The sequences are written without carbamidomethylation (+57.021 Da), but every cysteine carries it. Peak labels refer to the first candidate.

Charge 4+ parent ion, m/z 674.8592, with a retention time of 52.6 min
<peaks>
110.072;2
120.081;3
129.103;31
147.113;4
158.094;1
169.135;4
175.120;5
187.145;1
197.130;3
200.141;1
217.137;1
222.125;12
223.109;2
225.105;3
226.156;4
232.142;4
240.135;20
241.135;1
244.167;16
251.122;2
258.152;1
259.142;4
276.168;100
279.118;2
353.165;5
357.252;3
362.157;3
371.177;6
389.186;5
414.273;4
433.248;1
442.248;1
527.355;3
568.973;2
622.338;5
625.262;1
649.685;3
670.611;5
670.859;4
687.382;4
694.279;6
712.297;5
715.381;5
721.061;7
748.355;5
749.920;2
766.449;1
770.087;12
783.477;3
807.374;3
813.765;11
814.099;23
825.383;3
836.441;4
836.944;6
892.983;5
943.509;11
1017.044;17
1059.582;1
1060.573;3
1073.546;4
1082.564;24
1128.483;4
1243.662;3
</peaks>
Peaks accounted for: y1 +R (175.120); y2 +T (276.168); y7 (748.355); y15+++ (568.973); y17+++ +LE (649.685); y18+++ +I (687.382); y19+++ +T (721.061); y20+++ +F (770.087); y21+++ +M (813.765); b3 +EKM (389.186); y1-NH3 (158.094); y2-NH3 (259.142); y4-NH3++ (223.109); y13-H2O++ (715.381); b2-H2O (240.135); b3-H2O (371.177); parent-NH3++++ (670.611); MF-CO internal (251.122); MF internal (279.118); imm. F (120.081); parent-NH3++++ 13C (670.859); y21+++ 13C (814.099)
Possible sequences: {"EKMFTILERTVTTRIEGTQADTR": "90%"}
Share of listed intensity explained: 51%
Bond coverage: 9 of 22
Species: Homo sapiens
Measured neutral mass: 2695.408 Da

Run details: The biological source of the sample is Homo sapiens. Proteins were proteolysed with trypsin. The technique used to fragment the peptides was HCD.